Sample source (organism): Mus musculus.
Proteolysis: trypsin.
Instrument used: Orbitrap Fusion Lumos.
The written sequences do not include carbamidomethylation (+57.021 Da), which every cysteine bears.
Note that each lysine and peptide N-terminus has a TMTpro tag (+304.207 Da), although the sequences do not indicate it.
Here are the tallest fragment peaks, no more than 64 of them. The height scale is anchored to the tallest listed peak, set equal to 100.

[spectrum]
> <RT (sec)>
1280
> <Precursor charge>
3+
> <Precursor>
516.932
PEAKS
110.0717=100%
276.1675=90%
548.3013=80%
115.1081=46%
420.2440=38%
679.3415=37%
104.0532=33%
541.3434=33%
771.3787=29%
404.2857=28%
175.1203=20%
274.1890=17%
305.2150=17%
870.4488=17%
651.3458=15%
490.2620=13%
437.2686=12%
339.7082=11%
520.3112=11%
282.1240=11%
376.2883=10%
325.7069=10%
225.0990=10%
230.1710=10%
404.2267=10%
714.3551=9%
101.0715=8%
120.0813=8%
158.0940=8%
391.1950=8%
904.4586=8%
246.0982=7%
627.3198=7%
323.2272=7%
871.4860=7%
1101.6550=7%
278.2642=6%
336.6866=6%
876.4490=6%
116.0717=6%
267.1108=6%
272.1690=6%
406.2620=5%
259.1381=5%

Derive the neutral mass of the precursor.
It is 1547.774 Da, since (m/z − 1.00728) × 3 gives that value.

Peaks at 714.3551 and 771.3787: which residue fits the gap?
The step is 57.0236; glycine (G) has residue mass 57.0215 and matches it.

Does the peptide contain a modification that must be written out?
No reportable modification.

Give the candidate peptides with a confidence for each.
DQMVGSHVDTR (0.99)

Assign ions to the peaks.
110.07 is immonium H, 276.17 is y2, 548.30 is b2, 420.24 is b1, 679.34 is b3, 104.05 is immonium M, 771.38 is y7, 175.12 is y1, 305.22 is whole tag, 870.45 is y8, 651.35 is a3, 490.26 is y4, 520.31 is a2, 225.10 is int SH, 714.36 is y6, 101.07 is immonium Q, 158.09 is y1-NH3, 391.20 is y3, 904.46 is b6-H2O, 627.32 is y5, 259.14 is y2-NH3

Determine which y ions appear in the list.
y1, y2, y3, y4, y5, y6, y7 and y8.